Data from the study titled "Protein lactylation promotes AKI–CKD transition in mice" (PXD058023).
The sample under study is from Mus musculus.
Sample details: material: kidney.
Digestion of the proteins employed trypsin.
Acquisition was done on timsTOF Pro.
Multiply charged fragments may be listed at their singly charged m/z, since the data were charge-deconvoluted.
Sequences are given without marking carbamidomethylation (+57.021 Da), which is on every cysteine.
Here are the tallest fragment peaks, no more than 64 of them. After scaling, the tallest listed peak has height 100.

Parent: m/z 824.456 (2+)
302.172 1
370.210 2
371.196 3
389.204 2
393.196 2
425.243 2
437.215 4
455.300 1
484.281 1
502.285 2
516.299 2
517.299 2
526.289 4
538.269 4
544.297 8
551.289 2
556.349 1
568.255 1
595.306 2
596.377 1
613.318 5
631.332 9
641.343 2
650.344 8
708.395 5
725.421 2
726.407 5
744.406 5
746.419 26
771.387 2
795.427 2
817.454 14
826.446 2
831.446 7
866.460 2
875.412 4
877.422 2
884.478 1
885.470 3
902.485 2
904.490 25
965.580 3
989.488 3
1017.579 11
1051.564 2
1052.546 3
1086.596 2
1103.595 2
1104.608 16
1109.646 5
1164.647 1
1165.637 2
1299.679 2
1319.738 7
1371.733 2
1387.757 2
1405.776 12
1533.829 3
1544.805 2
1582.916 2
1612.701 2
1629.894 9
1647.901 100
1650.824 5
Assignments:
- 437.215: y3+
- 746.419: y6+
- 817.454: y7+
- 904.490: y8+
- 1017.579: y9+
- 1104.608: y10+
- 1405.776: y12+
- 544.297: b4+
- 631.332: b5+
- 744.406: b6+
- 831.446: b7+
- 902.485: b8+
- 1086.596: y10-H2O+
- 1387.757: y12-H2O+
- 526.289: b4-H2O+
- 613.318: b5-H2O+
- 726.407: b6-H2O+
- 884.478: b8-H2O+
- 885.470: b8-NH3+
- 302.172: a3+
- 1647.901: parent+
- 371.196: int SK[hydroxyisobutyryl]S-H2O
- 389.204: int SK[hydroxyisobutyryl]S
- 502.285: int SK[hydroxyisobutyryl]SI
Proposed peptides:
1) IESK[hydroxyisobutyryl]SISAPVIFDR [90%]
Mods: hydroxyisobutyrylation on K4; Molecular formula: C74H122N18O24; Share of listed intensity explained: 72%; Measured neutral mass: 1646.897 Da; Order not shown by the fragments: I1-E2, S3-K4, P9-I11, F12-R14